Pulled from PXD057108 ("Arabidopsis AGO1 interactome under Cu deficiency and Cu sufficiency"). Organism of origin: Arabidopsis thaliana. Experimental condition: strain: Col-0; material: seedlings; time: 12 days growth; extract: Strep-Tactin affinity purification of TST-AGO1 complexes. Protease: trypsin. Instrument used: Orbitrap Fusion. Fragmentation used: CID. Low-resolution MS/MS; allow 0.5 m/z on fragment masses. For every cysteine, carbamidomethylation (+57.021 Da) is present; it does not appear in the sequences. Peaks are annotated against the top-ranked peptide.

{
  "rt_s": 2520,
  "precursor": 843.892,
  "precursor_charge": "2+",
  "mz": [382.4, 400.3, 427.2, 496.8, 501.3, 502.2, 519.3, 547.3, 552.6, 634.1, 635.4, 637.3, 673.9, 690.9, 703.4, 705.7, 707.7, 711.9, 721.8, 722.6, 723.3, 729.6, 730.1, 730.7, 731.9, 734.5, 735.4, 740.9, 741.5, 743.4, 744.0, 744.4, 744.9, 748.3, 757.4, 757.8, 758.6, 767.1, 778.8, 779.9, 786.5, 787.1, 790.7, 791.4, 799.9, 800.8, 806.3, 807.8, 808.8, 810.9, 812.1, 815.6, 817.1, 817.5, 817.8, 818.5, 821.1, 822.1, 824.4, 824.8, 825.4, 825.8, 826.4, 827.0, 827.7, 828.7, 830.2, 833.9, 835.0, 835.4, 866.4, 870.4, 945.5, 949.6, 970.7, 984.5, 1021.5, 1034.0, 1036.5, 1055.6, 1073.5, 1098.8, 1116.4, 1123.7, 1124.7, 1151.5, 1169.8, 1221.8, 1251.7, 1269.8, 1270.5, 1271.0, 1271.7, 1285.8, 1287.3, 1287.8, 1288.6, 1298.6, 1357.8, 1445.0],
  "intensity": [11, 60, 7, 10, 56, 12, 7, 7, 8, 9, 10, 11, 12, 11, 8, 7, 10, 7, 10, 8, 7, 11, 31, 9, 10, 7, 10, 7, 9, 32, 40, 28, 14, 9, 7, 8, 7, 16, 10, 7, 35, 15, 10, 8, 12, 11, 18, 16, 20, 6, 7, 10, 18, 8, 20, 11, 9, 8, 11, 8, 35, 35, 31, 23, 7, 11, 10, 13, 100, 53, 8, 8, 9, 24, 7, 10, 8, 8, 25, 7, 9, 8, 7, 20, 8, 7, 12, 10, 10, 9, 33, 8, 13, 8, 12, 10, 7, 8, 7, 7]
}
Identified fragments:
* 400.3 = y3
* 501.3 = y4
* 502.2 = y4 M+1
* 547.3 = b5-17
* 729.6 = y6
* 786.5 = y7
* 835.0 = prec-18^2
* 949.6 = y8
* 1036.5 = y9
* 1055.6 = b10-18
* 1073.5 = b10
* 1123.7 = y10
* 1124.7 = y10 M+1
* 1270.5 = y11
* 1357.8 = y12
Peptide matches:
- QNSSFSSYGDLTPQR | 99%
Modifications: none | Formula: C71H107N21O27 | Theoretical neutral mass: 1685.7645 Da | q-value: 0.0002 | Order not fixed by the main ion series: Q1-S3, P13-R15